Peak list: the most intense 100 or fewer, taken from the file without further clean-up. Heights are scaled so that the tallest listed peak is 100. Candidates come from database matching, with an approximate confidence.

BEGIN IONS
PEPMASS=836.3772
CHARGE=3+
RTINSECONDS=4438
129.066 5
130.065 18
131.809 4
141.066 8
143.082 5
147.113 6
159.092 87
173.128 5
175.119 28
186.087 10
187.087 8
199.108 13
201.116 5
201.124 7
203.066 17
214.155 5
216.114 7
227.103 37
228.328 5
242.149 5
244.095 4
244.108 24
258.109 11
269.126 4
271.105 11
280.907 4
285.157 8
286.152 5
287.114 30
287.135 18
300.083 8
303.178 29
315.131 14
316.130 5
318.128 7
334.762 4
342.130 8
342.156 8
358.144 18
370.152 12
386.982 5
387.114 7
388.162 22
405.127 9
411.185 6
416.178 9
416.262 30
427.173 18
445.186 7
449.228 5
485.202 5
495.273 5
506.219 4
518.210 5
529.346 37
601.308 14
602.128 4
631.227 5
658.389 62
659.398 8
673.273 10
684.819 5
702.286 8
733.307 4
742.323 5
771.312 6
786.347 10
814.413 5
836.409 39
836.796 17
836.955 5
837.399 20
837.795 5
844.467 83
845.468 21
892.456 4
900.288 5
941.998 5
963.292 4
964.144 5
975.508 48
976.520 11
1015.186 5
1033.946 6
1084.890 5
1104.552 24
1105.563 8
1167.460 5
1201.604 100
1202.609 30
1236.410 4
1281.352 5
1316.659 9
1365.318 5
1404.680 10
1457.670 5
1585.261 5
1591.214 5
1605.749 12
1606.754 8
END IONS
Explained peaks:
159.092	immonium W
173.128	internal SL-CO
175.119	y1
186.087	internal GQ
199.108	internal PE-CO
201.124	internal SL
203.066	internal SD
214.155	internal LQ-CO
227.103	internal PE
242.149	internal LQ
258.109	internal QE
269.126	internal TGQ-H2O
286.152	y2-NH3
287.114	b2
287.135	internal TGQ
303.178	y2
315.131	internal GQE
316.130	internal WE
318.128	internal MW
342.130	internal DPE
358.144	internal PEM
370.152	b3-H2O
388.162	b3
405.127	internal SDSD
416.178	internal TGQE
416.262	y3
427.173	b4-H2O
445.186	b4
529.346	y4
601.308	y9++
658.389	y5
659.398	y5 isotope
702.286	b6
771.312	b7-H2O
786.347	internal PEMWEL
844.467	y6
845.468	y6 isotope
975.508	y7
976.520	y7 isotope
1104.552	y8
1105.563	y8 isotope
1201.604	y9
1202.609	y9 isotope
ID: (carb)-GWTGQESLSDSDPEMWELLQR
Posterior probability: 0.99
Formula: C107H159N29O39S
Intensity explained: 69%
Protein match: Serine hydroxymethyltransferase, mitochondrial (SHMT2, P34897)
Position in protein: 42-62
Neutral mass: 2506.110 Da

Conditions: Sample from Homo sapiens. Sample details: clinical group: histologically normal; time: adult; material: monocytes; extract: basic reversed-phase peptide fractionation; method: basic reversed-phase fractionation, LTQ Orbitrap Elite; fraction: 08. Protein cleavage by trypsin. Fragmentation was done with HCD.